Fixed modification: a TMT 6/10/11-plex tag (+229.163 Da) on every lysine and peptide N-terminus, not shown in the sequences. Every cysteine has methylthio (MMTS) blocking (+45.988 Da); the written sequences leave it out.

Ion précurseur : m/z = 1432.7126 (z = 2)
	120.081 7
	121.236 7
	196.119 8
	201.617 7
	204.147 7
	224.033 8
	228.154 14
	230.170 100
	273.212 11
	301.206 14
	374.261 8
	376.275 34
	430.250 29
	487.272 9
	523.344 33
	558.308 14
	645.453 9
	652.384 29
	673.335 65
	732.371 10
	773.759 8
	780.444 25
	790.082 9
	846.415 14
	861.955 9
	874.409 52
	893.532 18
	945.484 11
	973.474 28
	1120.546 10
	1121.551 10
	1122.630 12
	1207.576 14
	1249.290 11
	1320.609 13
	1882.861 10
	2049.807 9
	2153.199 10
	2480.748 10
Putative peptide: AEGAN[Deamidated]SNVFSMFEQTQIQEFK
Estimated confidence: strong, 95%
Mods: deamidation on N5 | Elemental formula: C121[13C]8H196N28[15N]2O41S | Theoretical neutral mass: 2863.4104 Da | Explained intensity: 78% | Bonds covered: 15 of 20 | Protein: Myosin regulatory light chain 2, ventricular/cardiac muscle isoform (MYL2, Q7M2V4) | Neutral mass: 2863.411 Da | Residues whose order the peaks leave open: S6-N7, M11-Q14, T15-Q16
Matched peaks: 120.081 (imm. F), 230.170 (tag ion), 273.212 (a(1)), 301.206 (b(1)), 376.275 (y(1)), 430.250 (b(2)), 487.272 (b(3)), 523.344 (y(2)), 558.308 (b(4)), 652.384 (y(3)), 673.335 (b(5)), 780.444 (y(4)), 846.415 (a(7)), 874.409 (b(7)), 893.532 (y(5)), 945.484 (a(8)), 973.474 (b(8)), 1120.546 (b(9)), 1121.551 (b(9) 13C), 1122.630 (y(7)), 1207.576 (b(10)), 1320.609 (b(11)-H2O)

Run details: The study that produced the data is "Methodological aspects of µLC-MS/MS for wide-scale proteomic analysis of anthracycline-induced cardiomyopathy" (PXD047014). Organism of origin: Oryctolagus cuniculus. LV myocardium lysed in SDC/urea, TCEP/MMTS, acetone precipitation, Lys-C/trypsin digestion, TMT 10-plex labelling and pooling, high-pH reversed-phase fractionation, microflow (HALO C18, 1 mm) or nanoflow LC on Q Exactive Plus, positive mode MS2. Sample conditions: strain: New Zealand White; material: left ventricular myocardium; tmt channels: daunorubicin-treated and saline control, 3 animals each. The proteins had been digested by trypsin. The spectra were recorded with HCD fragmentation.